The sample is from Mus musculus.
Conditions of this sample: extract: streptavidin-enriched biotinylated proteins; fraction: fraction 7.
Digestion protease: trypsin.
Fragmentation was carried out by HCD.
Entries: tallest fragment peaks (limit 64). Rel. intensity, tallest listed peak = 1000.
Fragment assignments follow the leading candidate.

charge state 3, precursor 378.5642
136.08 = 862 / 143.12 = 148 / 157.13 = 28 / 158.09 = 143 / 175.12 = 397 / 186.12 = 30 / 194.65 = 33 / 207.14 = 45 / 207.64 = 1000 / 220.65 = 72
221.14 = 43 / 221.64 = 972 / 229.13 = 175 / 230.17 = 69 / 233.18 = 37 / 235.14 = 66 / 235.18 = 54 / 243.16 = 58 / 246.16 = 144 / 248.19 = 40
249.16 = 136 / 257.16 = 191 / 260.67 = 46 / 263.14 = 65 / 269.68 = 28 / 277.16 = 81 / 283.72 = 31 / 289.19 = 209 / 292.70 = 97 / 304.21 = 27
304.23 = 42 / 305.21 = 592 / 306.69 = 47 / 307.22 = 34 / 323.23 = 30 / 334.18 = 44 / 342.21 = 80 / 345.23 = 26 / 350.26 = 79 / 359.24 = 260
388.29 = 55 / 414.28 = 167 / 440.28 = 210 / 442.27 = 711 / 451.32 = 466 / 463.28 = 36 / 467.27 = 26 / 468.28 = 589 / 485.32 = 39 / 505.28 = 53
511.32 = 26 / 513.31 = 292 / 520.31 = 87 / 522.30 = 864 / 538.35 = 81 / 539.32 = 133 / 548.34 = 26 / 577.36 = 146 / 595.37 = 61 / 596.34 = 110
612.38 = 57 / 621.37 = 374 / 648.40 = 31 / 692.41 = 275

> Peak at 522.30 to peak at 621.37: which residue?
Delta = 99.07; match: valine (V) (residue mass 99.07).

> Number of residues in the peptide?
It contains 7 residues.

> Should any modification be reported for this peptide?
Modified: yes (a TMTpro tag on the N-terminus).

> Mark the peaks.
{"y(1)": 175.12, "y(2)": 246.16, "y(3)": 359.24, "y(4)": 522.30, "y(5)": 621.37, "y(6)": 692.41, "b(1)": 442.27, "b(1)++": 221.64, "b(2)": 513.31, "b(2)++": 257.16, "b(3)": 612.38, "b(3)++": 306.69, "y(1)-NH3": 158.09, "y(2)-NH3": 229.13, "y(3)-NH3": 342.21, "y(4)-NH3": 505.28, "a(1)": 414.28, "a(2)": 485.32, "int VY-CO": 235.14, "int YL-CO": 249.16, "int VY": 263.14, "int YL": 277.16, "int AVY": 334.18, "imm(Y)": 136.08, "intact tag": 305.21}

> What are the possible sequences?
[TMTpro]-HAVYLAR
Conf.: confident
Alternatives: n/a

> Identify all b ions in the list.
b1, b2 and b3.